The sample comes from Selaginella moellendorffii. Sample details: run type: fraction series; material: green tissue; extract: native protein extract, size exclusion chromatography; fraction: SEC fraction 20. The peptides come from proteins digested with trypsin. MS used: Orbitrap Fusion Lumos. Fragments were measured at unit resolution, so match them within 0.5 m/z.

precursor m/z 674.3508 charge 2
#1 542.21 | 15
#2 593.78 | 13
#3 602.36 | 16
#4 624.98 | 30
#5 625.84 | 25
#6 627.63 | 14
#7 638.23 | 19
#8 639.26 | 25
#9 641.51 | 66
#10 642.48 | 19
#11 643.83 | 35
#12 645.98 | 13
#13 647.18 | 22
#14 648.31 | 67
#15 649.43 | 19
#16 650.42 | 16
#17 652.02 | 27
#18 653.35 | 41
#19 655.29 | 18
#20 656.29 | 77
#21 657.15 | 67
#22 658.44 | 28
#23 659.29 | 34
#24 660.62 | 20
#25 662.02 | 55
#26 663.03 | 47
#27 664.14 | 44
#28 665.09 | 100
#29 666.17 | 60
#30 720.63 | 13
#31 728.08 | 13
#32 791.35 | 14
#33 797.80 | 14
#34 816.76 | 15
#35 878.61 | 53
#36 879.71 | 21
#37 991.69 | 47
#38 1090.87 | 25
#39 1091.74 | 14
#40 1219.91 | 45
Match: KEVISAMNQAEK
Assignment confidence: very high, 99%
Other contenders: n/a
Elemental formula: C56H98N16O20S; Calculated mass: 1346.6864 Da; Precursor error: +0.5 ppm; Matched intensity: 18%; Cleavages seen: 6 of 11; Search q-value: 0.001; Observed mass: 1346.687 Da; Order taken from the database: M7-K12
Peak identities: 720.63: y6, 791.35: y7, 878.61: y8, 879.71: y8 isotope, 991.69: y9, 1090.87: y10, 1091.74: y10 isotope, 1219.91: y11